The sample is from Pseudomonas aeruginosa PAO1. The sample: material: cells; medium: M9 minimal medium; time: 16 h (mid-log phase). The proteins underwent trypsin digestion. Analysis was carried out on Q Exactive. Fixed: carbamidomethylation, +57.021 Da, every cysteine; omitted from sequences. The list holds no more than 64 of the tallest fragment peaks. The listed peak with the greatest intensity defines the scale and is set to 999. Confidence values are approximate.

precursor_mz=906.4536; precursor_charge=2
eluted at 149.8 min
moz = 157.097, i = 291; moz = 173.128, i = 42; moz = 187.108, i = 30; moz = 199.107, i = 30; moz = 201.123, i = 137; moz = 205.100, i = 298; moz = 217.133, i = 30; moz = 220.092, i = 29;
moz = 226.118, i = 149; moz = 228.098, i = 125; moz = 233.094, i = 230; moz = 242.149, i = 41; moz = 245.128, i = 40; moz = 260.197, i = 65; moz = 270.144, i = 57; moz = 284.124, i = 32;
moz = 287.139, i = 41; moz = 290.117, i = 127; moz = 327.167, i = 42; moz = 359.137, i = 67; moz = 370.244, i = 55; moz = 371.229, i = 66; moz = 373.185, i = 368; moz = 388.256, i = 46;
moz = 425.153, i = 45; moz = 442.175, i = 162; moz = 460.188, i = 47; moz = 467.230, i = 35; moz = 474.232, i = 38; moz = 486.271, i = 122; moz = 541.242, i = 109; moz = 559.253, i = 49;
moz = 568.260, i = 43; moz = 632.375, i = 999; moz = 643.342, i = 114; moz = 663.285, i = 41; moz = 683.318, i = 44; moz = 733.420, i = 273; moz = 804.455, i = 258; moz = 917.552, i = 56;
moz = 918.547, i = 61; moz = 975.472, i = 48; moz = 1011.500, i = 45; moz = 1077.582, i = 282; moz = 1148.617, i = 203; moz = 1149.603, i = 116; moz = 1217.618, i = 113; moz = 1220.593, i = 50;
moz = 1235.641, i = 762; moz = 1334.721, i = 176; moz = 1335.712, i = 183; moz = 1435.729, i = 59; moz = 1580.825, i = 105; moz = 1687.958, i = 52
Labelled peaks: 632.375 -> y5+, 1235.641 -> y11+, 373.185 -> int PFQ, 205.100 -> a2+, 1077.582 -> y9+, 733.420 -> y6+, 804.455 -> y7+, 233.094 -> b2+, 1148.617 -> y10+, 1334.721 -> y12+, 201.123 -> int TV, 290.117 -> b3+, 486.271 -> int PFQI, 1217.618 -> y11-H2O+, 359.137 -> b4-H2O+, 371.229 -> y3-NH3+, 260.197 -> y2+, 918.547 -> y8+ 13C, 270.144 -> int ATP, 917.552 -> y8+, 370.244 -> y3-H2O+, 559.253 -> b6-H2O+, 460.188 -> b5-H2O+, 388.256 -> y3+, 173.128 -> int TV-CO, 242.149 -> int QI, 245.128 -> int PF, 474.232 -> int TPFQ, 217.133 -> int PF-CO, 187.108 -> int VS, 199.107 -> int TP
Leading candidate: TMGSTVSACLATPFQIK 99%
Mods: only the fixed ones | Molecular formula: C78H130N20O25S2 | Bonds covered: 12 of 16 | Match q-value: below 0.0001 | Source protein: 3-oxoacyl-[acyl-carrier-protein] synthase 1 (fabB, Q02K94) | Residues: 135-151